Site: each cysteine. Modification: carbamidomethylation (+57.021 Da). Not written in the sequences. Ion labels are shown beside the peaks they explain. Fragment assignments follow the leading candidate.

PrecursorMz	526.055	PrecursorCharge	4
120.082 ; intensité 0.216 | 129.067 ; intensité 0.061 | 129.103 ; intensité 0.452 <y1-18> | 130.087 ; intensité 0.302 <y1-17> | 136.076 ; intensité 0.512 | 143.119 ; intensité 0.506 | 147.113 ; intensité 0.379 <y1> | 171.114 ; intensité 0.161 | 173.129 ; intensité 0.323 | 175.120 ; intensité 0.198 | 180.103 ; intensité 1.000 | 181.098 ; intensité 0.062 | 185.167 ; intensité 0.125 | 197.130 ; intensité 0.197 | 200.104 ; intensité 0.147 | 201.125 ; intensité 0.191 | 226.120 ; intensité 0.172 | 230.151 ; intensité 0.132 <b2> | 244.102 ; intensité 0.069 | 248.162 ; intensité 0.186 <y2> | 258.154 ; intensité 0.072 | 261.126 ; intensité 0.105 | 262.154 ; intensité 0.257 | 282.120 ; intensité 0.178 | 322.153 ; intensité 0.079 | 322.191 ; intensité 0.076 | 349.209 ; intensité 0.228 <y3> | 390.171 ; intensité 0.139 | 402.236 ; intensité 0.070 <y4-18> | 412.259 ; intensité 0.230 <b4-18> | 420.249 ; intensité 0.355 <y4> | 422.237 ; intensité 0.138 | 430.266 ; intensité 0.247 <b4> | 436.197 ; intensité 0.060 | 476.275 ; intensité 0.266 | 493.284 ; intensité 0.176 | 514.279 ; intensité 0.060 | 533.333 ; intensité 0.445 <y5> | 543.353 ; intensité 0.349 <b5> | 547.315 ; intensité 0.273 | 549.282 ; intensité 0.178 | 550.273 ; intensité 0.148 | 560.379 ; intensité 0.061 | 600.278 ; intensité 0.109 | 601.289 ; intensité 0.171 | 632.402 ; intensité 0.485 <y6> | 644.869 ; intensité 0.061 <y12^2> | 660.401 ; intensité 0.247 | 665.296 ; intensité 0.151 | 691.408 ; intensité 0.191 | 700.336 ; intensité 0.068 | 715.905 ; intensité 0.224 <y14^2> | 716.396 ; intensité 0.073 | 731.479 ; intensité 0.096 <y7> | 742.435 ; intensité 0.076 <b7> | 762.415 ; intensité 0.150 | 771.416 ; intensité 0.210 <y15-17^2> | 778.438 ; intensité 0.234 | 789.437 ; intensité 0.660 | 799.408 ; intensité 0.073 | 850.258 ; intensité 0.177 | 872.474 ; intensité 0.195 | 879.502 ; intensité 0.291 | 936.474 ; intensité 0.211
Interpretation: KTVTIQAADKDQAVVLATTK
Reliability: very high
Mods: none; Elemental formula: C91H161N25O31; Protein: Large ribosomal subunit protein eL28z (RPL28A, O82204); Position in protein: 55-74

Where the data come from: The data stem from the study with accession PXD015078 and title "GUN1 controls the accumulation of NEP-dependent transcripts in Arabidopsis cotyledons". The analysed material came from Arabidopsis thaliana. The proteins were cleaved with trypsin. What were the spectra measured on? Q Exactive.